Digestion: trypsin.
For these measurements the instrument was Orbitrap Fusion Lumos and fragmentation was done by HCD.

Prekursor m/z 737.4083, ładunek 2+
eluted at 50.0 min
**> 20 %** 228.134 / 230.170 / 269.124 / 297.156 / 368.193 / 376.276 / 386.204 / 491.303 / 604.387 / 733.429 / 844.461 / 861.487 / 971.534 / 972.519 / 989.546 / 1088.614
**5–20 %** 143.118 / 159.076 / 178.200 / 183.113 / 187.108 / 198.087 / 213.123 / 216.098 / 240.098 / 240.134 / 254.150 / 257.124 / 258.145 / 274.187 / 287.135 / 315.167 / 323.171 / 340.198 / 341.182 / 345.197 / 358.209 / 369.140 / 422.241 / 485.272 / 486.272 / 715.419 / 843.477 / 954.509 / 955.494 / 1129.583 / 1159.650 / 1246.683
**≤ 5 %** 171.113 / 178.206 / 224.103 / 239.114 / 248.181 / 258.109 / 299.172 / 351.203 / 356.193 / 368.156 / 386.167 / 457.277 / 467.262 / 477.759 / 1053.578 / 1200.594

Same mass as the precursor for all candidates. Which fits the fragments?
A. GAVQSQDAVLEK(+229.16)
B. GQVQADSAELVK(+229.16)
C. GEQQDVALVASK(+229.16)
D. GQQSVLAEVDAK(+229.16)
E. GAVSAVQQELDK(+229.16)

Answer: E
A count of matched b and y ions gives 4 for A, 1 for B, 1 for C, 2 for D and 13 for E.

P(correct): 99%
Peak labels: AV-28 internal (143.12); SA internal (159.08); AV internal (171.11); VS internal (187.11); b3 (228.13); whole tag (230.17); QE-18 internal (240.10); AVS-18 internal (240.13); QQ internal (257.12); QE internal (258.11); AVS internal (258.15); b4-18 (297.16); AVQ internal (299.17); b4 (315.17); VQQ internal (356.19); a5 (358.21); QQE-18 internal (368.16); b5-18 (368.19); y1 (376.28); QQE internal (386.17); b5 (386.20); a6 (457.28); b6-18 (467.26); b6 (485.27); y6-18(2+) (486.27); y2 (491.30); y3 (604.39); y4-18 (715.42); y4 (733.43); y5-18 (843.48); y5-17 (844.46); y5 (861.49); y6-18 (971.53); y6-17 (972.52); y6 (989.55); y7 (1088.61); y8 (1159.65); y9 (1246.68)